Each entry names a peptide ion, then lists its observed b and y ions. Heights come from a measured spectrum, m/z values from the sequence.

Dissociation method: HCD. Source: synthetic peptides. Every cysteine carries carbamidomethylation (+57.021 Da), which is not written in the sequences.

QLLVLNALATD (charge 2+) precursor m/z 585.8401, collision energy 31
134.045(80) y1
235.092(999) y2
242.150(160) b2
306.130(150) y3
355.234(200) b3
454.302(120) b4
567.386(40) b5
681.429(130) b6
752.466(509) b7
865.551(90) b8
936.588(70) b9

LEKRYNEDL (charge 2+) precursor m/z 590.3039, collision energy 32
132.102(200) y1
243.134(220) b2
247.129(180) y2
402.722(50) b6++
467.243(210) b7++
469.241(250) y7++
524.757(999) b8++
527.330(90) b4
533.762(589) y8++
653.278(30) y5
690.393(40) b5
804.436(170) b6
809.379(180) y6
933.479(200) b7
937.474(579) y7
1048.506(320) b8
1066.516(370) y8

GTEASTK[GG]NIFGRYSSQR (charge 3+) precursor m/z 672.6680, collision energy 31
159.076(100) b2
175.119(30) y1
288.119(60) b3
359.156(30) b4
427.217(40) y7++
500.752(90) y8++
557.294(40) y9++
614.315(200) y10++
640.305(30) y5
735.384(220) y11++
785.908(340) y12++
829.424(999) y13++
864.942(879) y14++
921.442(20) b16++
929.464(470) y15++

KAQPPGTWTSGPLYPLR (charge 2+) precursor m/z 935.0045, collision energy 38
175.119(509) y1
200.139(160) b2
288.203(40) y2
328.198(280) b3
385.256(529) y3
425.251(60) b4
548.319(90) y4
722.883(190) y13++
758.456(220) y6
771.409(999) y14++
815.477(240) y7
902.509(519) y8
1003.557(559) y9
1189.636(330) y10
1290.684(60) y11
1347.706(230) y12
1444.758(569) y13
1541.811(509) y14

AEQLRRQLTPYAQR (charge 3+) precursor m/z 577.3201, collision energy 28
175.119(657) y1
201.087(123) b2
303.178(27) y2
317.669(315) y5++
329.146(82) b3
368.193(68) y6++
374.215(68) y3
377.720(397) b6++
441.749(164) b7++
498.291(110) b8++
537.278(68) y4
548.815(301) b9++
566.815(151) y9++
598.331(55) b5
634.331(999) y5
678.873(287) b11++
714.391(328) b12++
735.378(151) y6
778.421(643) b13++
848.462(68) y7
976.521(82) y8